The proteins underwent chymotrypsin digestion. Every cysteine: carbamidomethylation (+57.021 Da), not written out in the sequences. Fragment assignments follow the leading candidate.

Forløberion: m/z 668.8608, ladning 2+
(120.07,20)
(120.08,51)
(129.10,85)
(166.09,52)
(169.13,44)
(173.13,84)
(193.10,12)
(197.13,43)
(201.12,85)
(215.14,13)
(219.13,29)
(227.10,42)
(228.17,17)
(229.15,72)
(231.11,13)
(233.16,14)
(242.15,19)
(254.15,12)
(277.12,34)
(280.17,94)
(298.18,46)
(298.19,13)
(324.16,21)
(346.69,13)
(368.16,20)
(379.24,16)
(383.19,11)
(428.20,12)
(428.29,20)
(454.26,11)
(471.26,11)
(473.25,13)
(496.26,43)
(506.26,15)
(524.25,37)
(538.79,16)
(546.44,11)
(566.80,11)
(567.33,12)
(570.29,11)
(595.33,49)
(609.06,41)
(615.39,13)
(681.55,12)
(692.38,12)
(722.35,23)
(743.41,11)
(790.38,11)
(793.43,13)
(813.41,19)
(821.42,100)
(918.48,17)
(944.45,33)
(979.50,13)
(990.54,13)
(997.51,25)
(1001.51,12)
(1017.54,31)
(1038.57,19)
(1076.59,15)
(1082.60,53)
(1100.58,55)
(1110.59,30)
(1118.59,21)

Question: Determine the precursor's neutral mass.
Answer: Take the m/z, subtract 1.00728, multiply what remains by 2, and you get 1335.707 Da.

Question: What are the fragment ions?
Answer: y_1 +T 120.07, y_2 +V 219.13, b_2 +VK 228.17, b_5 +GYF 595.33, b_6 +P 692.38, b_6(2+) 346.69, b_7 +E 821.42, b_8 +P 918.48, b_9 +V 1017.54, b_10 +T 1118.59, y_2-H2O 201.12, b_10-H2O 1100.58, a_5 567.33, a_7 793.43, int(PVT-H2O) 280.17, int(PVT) 298.18, int(PEP) 324.16, int(GYF) 368.16, int(KGYF) 496.26, F immonium 120.08

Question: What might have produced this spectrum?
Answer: VKGYFPEPVTVT [confident]